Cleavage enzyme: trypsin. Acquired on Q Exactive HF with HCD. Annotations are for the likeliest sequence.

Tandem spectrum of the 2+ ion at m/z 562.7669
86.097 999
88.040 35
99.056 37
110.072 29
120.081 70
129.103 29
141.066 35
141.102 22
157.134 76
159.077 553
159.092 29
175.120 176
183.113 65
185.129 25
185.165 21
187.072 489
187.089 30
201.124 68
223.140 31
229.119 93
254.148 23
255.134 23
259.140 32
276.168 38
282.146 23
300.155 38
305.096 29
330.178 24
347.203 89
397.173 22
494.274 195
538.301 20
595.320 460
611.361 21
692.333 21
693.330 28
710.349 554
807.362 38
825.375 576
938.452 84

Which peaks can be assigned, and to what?
86.097 (imm. L/I), 825.375 (y7+), 710.349 (y6+), 159.077 (a2+), 187.072 (b2+), 595.320 (y5+), 494.274 (y4+), 175.120 (y1+), 229.119 (internal-LD), 347.203 (y3+), 938.452 (y8+), 157.134 (internal-AL-CO), 120.081 (imm. F), 201.124 (internal-LD-CO), 300.155 (b3+), 807.362 (y7-H2O+), 276.168 (y2+), 88.040 (a1+), 259.140 (y2-NH3+), 693.330 (y6-NH3+), 185.129 (internal-AL), 330.178 (y3-NH3+), 282.146 (b3-H2O+), 397.173 (b4-H2O+), 692.333 (y6-H2O+)

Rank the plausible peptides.
DALDN[+0.9840]TFATR (confidence 99%)

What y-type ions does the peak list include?
y1, y2, y3, y4, y5, y6, y7 and y8.

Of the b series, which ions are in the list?
b2 and b3.

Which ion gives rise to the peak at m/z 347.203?
The peak at m/z 347.203 is y3+: the last 3 residues (ATR), charge 1+.

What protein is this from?
40S ribosomal protein S4 (SMACR_05267, A0A8S9A292), residues 212 to 221.